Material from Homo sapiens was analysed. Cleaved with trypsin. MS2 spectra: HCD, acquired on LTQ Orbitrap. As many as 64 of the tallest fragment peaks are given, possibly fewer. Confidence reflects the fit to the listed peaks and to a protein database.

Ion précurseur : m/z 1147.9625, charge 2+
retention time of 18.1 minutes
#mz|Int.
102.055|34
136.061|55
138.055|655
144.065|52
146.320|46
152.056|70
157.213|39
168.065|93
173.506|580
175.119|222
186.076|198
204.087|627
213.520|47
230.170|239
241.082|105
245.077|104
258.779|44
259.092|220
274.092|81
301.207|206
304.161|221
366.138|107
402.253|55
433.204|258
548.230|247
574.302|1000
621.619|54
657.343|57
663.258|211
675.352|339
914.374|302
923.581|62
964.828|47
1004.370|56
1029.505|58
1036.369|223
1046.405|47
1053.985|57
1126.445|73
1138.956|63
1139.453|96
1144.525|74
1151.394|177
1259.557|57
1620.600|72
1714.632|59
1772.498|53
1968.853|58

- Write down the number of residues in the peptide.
  Its length is 19 residues.

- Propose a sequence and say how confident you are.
  [+229.1629]-ATGDTPGAEDDEEDDDEER
Match probability: 99%

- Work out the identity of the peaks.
  175.119  y1
304.161  y2
433.204  y3
548.230  y4
663.258  y5
1036.369  y8
1151.394  y9
301.207  b1
402.253  b2
574.302  b4
675.352  b5
1029.505  b9
1144.525  b10
1259.557  b11
657.343  b5-H2O
1138.956  precursor-H2O(2+)
1139.453  precursor-NH3(2+)
241.082  internal EE-H2O
245.077  internal ED
259.092  internal EE
102.055  imm. E
230.170  cleaved tag

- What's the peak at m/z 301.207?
  The peak at m/z 301.207 is b1: the first residue (A), charge 1+.

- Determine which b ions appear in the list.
  b1, b2, b4, b5, b9, b10 and b11.

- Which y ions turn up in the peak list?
  y1, y2, y3, y4, y5, y8 and y9.